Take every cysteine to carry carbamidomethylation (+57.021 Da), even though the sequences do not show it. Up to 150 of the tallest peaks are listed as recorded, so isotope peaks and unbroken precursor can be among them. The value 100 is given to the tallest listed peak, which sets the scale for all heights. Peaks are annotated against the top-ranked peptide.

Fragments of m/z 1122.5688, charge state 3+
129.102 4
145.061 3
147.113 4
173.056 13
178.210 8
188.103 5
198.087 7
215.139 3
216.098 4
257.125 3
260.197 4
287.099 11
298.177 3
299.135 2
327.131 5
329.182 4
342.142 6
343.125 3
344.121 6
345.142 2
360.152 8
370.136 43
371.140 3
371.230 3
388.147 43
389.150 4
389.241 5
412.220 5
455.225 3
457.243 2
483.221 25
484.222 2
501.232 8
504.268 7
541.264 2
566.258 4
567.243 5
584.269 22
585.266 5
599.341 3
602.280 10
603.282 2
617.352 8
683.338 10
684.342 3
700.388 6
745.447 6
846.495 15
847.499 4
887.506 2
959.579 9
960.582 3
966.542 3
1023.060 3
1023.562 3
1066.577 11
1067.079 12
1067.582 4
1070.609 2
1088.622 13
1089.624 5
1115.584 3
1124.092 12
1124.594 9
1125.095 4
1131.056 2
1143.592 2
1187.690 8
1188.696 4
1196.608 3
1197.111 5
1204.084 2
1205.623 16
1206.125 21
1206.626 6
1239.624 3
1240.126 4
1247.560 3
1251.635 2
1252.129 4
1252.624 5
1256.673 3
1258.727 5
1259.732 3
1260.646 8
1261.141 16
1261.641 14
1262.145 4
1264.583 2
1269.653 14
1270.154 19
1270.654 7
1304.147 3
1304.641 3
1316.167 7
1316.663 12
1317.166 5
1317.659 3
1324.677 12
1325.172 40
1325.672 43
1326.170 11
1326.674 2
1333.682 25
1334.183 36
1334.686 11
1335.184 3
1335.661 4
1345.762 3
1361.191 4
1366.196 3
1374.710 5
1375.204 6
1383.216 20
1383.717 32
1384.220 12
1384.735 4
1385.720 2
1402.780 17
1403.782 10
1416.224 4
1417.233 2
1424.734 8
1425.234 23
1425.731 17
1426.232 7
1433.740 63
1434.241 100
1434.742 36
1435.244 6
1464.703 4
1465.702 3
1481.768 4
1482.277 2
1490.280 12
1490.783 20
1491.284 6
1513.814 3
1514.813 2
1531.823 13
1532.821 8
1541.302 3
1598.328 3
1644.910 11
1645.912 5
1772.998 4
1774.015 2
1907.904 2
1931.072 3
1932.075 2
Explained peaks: {"147.113": "y1", "260.197": "y2", "389.241": "y3", "504.268": "y4", "617.352": "y5", "745.447": "y6", "846.495": "y7", "959.579": "y8", "1088.622": "y9", "1187.690": "y10", "1258.727": "y11", "1345.762": "y12", "1402.780": "y13", "1531.823": "y14", "1644.910": "y15", "1772.998": "y16", "1931.072": "y18", "1023.060": "y19(2+)", "1066.577": "y20(2+)", "1205.623": "y22(2+)", "1269.653": "y23(2+)", "1333.682": "y24(2+)", "1383.216": "y25(2+)", "1433.740": "y26(2+)", "1490.280": "y27(2+)", "129.102": "y1-18", "371.230": "y3-18", "599.341": "y5-18", "1070.609": "y9-18", "1513.814": "y14-18", "1115.584": "y21-17(2+)", "1196.608": "y22-18(2+)", "1197.111": "y22-17(2+)", "1261.141": "y23-17(2+)", "1324.677": "y24-18(2+)", "1325.172": "y24-17(2+)", "1374.710": "y25-17(2+)", "1424.734": "y26-18(2+)", "1425.234": "y26-17(2+)", "1481.768": "y27-17(2+)", "145.061": "internal GS", "188.103": "internal NT-28", "198.087": "internal NT-18", "215.139": "internal TI", "216.098": "internal NT", "257.125": "internal QQ", "329.182": "internal NTI", "345.142": "internal EGSA", "360.152": "internal SNGT", "457.243": "internal TVQQ", "847.499": "y7+i", "960.582": "y8+i", "1023.562": "y19(2+)+i", "1067.079": "y20(2+)+i", "1067.582": "y20(2+)+2i", "1089.624": "y9+i", "1188.696": "y10+i", "1206.125": "y22(2+)+i", "1206.626": "y22(2+)+2i", "1259.732": "y11+i", "1261.641": "y23-17(2+)+i", "1262.145": "y23-17(2+)+2i", "1270.154": "y23(2+)+i", "1270.654": "y23(2+)+2i", "1325.672": "y24-17(2+)+i", "1326.170": "y24-17(2+)+2i", "1326.674": "y24-17(2+)+3i", "1334.183": "y24(2+)+i", "1334.686": "y24(2+)+2i", "1335.184": "y24(2+)+3i", "1375.204": "y25-17(2+)+i", "1383.717": "y25(2+)+i", "1384.220": "y25(2+)+2i", "1384.735": "y25(2+)+3i", "1403.782": "y13+i", "1425.731": "y26-17(2+)+i", "1426.232": "y26-17(2+)+2i", "1434.241": "y26(2+)+i", "1434.742": "y26(2+)+2i", "1435.244": "y26(2+)+3i", "1482.277": "y27-17(2+)+i", "1490.783": "y27(2+)+i", "1491.284": "y27(2+)+2i", "1514.813": "y14-18+i", "1532.821": "y14+i", "1645.912": "y15+i", "1774.015": "y16+i", "1932.075": "y18+i"}
Best candidate: (+42.01)-ENTITVQQYDSNGTKLEGSAVEITKLDEIK (confidence 0.99)
Modified residues: acetylation on the N-terminus
Calculated mass: 3364.6886 Da
Mass error: -1.2 ppm
Share of listed intensity explained: 71%
Bond coverage: 25 of 29
Measured neutral mass: 3364.685 Da
Residues whose order the peaks leave open: E1-T3, Y9-D10, G13-T14

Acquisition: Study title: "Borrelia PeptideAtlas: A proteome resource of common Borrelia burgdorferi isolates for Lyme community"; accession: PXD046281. Organism of origin: Borreliella burgdorferi. Conditions of this sample: run type: fraction series; strain: B31-5A4; extract: total proteome, high pH reversed-phase fractionation; fraction: fraction 12.